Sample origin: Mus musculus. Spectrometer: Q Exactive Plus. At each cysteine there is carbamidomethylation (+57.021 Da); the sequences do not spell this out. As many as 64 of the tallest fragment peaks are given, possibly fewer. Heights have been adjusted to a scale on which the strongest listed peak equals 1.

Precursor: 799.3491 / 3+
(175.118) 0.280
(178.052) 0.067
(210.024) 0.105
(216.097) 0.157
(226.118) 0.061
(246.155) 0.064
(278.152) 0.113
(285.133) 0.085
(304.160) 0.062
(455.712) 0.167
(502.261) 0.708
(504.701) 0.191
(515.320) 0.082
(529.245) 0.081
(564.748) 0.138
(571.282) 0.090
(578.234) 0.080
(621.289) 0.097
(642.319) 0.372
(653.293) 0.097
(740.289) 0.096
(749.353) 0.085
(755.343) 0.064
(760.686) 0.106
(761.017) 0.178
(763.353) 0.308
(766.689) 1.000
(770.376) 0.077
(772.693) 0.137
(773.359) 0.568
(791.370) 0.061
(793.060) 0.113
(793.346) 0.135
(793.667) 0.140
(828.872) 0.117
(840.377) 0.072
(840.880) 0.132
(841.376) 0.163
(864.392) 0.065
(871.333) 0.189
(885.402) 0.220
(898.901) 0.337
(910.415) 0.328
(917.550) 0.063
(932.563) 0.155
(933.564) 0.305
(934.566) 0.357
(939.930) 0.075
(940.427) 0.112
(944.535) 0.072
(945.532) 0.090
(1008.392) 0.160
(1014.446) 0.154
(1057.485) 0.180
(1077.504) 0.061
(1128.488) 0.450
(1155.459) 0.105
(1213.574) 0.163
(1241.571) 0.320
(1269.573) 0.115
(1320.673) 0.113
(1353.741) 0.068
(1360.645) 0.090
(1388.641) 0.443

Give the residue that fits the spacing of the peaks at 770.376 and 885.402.
The spacing comes out at 115.026. That corresponds to aspartate (D), residue mass 115.027.

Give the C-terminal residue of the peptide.
R, arginine.

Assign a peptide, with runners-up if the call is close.
ERLQNEDENIFHMAS[+79.9663]PTER
Confidence: 0.99
Other contenders: n/a

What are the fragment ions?
175.12 -> y1, 304.16 -> y2, 502.26 -> y4, 740.29 -> y6, 871.33 -> y7, 1008.39 -> y8, 504.70 -> y8++, 1155.46 -> y9, 578.23 -> y9++, 770.38 -> b6, 885.40 -> b7, 1014.45 -> b8, 1128.49 -> b9, 564.75 -> b9++, 1241.57 -> b10, 621.29 -> b10++, 1388.64 -> b11, 763.35 -> b12++, 828.87 -> b13++, 864.39 -> b14++, 571.28 -> y5-H3PO4, 642.32 -> y6-H3PO4, 773.36 -> y7-H3PO4, 910.42 -> y8-H3PO4, 455.71 -> y8-H3PO4++, 1057.49 -> y9-H3PO4, 529.25 -> y9-H3PO4++, 898.90 -> b15-H3PO4++, 1213.57 -> a10, 1360.65 -> a11, 766.69 -> precursor-H3PO4+++, 793.35 -> precursor-H2O+++, 793.67 -> precursor-NH3+++, 285.13 -> internal FH